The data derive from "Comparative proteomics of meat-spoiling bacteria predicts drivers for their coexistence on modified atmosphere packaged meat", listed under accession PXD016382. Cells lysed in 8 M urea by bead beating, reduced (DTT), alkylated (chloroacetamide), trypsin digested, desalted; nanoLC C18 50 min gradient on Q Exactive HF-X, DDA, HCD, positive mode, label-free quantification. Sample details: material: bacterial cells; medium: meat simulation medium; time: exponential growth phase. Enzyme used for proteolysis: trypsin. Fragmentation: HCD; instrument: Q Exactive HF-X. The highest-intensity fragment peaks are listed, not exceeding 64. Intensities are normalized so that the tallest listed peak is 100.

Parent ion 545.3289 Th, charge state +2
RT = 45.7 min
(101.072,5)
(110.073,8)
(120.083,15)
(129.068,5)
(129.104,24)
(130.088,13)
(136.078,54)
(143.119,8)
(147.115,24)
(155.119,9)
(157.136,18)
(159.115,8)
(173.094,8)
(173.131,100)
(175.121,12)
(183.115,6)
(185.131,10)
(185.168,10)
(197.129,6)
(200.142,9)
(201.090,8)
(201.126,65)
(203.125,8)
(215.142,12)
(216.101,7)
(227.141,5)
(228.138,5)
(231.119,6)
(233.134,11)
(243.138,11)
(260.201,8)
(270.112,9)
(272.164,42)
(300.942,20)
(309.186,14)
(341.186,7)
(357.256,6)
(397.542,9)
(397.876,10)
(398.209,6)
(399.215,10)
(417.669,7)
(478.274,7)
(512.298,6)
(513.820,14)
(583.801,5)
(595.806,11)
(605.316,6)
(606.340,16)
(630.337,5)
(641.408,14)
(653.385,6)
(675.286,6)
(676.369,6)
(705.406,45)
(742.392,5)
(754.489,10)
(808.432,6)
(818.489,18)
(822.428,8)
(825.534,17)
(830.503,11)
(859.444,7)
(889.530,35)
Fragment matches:
101.072,immonium Q
129.104,y1-18
130.088,y1-17
147.115,y1
157.136,int(LA-28)
173.131,a2
183.115,b2-18
185.131,int(LA)
200.142,int(VQ-28)
201.126,b2
228.138,int(VQ)
260.201,y2
272.164,b3
478.274,y4
606.340,y5
641.408,y6-64
705.406,y6
742.392,b7-17
754.489,y7-64
818.489,y7
825.534,y8-64
889.530,y8
Top hit: SLAIVQM(+15.99)AIK (prob. 0.99)
Molecular formula: C48H88N12O14S; Mass error: +15.5 ppm; Matched intensity: 55%; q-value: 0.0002; Observed mass: 1088.643 Da; Residues whose order the peaks leave open: S1-L2, M7-A8